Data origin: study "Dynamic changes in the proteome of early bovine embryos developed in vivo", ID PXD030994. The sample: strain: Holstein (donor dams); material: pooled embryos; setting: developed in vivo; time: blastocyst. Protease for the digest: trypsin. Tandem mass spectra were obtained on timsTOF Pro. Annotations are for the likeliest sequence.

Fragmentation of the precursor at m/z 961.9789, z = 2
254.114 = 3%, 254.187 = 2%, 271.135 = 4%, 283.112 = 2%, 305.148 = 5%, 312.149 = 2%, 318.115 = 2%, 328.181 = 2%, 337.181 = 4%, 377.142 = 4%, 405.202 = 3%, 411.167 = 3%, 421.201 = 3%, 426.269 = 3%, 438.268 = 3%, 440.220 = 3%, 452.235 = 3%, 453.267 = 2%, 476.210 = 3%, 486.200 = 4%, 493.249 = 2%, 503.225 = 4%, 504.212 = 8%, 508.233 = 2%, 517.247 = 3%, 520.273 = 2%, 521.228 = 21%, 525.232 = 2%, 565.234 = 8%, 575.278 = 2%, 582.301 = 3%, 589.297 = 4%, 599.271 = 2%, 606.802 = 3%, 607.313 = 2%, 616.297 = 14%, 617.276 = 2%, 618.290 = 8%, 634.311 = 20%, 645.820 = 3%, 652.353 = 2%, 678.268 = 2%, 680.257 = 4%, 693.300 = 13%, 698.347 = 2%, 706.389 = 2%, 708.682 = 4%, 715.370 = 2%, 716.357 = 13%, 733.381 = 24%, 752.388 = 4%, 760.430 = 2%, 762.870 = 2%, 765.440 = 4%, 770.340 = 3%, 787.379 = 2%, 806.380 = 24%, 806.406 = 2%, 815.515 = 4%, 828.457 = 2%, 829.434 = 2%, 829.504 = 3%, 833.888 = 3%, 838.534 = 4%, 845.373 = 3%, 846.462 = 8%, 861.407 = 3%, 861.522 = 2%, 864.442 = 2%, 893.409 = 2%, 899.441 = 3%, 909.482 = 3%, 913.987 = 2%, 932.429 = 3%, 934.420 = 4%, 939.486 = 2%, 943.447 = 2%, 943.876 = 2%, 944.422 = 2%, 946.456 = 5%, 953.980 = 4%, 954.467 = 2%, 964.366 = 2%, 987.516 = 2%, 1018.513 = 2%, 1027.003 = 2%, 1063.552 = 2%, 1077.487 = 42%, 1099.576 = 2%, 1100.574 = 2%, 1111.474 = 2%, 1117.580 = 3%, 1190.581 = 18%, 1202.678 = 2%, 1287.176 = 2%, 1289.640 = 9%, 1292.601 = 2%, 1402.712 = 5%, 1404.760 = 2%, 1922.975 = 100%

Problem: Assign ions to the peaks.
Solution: 405.20 y3, 565.23 y4, 693.30 y5, 806.38 y6, 1077.49 y9, 1190.58 y10, 1289.64 y11, 1402.71 y12, 521.23 b5, 634.31 b6, 733.38 b7, 846.46 b8, 1018.51 b10, 1117.58 b11, 503.23 b5-H2O, 504.21 b5-NH3, 616.30 b6-H2O, 617.28 b6-NH3, 715.37 b7-H2O, 716.36 b7-NH3, 828.46 b8-H2O, 829.43 b8-NH3, 1099.58 b11-H2O, 271.14 internal-GNV, 328.18 internal-VLD, 426.27 internal-NVLV, 1100.57 b11-H2O iso1

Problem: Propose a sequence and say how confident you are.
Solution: SYGNVLVLDGVIQC[Carbamidomethyl]TER
Confidence: near certain

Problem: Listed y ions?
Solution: y3, y4, y5, y6, y9, y10, y11 and y12.

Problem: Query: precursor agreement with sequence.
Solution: The error is -7.0 ppm relative to the theoretical m/z of 961.9857.

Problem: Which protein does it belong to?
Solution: Spermidine synthase (SRM, E1BM12), residues 58 to 74.